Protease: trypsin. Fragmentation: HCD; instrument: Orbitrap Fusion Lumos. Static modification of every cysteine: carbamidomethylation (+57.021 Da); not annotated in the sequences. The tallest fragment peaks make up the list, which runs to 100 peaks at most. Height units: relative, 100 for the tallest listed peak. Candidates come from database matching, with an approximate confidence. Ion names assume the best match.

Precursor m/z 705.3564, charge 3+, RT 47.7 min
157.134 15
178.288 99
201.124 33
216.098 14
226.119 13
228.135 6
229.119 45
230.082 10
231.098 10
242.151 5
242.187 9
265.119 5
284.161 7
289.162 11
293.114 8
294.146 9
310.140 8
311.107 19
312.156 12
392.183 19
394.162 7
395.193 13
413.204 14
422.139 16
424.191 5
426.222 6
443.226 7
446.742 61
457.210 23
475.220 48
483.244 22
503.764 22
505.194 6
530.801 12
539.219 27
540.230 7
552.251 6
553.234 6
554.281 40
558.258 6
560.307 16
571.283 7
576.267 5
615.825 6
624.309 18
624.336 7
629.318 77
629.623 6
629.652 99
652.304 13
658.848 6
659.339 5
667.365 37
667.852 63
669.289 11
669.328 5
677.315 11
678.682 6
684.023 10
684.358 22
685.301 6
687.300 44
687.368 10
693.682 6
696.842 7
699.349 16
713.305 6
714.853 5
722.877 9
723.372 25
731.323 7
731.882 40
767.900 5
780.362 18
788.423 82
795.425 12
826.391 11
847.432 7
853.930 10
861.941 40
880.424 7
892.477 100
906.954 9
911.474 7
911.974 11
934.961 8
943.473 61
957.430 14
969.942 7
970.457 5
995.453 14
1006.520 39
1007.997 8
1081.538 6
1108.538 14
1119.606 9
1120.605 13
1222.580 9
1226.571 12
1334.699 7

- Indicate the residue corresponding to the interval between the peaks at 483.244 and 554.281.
  The spacing comes out at 71.037. That corresponds to alanine (A), residue mass 71.037.

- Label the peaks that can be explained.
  {"y9": 892.477, "y17+++ 13C": 629.652, "y15++": 788.423, "y17+++": 629.318, "y13++": 667.852, "y9++": 446.742, "y17++": 943.473, "b4-CH4SO": 475.220, "b2": 229.119, "y6": 554.281, "y14++": 731.882, "y16++": 861.941, "y10": 1006.520, "y7": 667.365, "a2": 201.124, "b4": 539.219, "y14-NH3++": 723.372, "y5": 483.244, "precursor-CH4SO+++ 13C": 684.358, "y10++": 503.764, "internal YM[Oxidation]": 311.107, "b3": 392.183, "a5": 624.309, "b6": 780.362, "y11++": 560.307, "precursor-H2O+++": 699.349, "b8": 995.453, "internal QS": 216.098, "b9": 1108.538, "internal PQ": 226.119, "b5": 652.304, "y8": 795.425, "y17-CH4SO++ 13C": 911.974, "y3": 289.162, "precursor-CH4SO+++": 684.023, "y14-H2O++": 722.877, "b10": 1222.580, "y11": 1119.606, "internal EY": 293.114, "y18++": 1007.997, "y17-NH3++": 934.961, "y17-CH4SO++": 911.474, "y12++": 624.336, "internal SQIN": 443.226, "y13": 1334.699, "y12-NH3++": 615.825, "internal YM[Oxidation]LQ": 552.251, "internal EYM[Oxidation]L": 553.234, "internal IN": 228.135, "y4": 426.222, "y13-H2O++": 658.848, "internal YM[Oxidation]L": 424.191, "y13-NH3++": 659.339, "internal EY-CO": 265.119, "internal LQ": 242.151}

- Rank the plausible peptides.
  - VEYM[Oxidation]LQSQINPQLAGHGGR (confidence 0.99)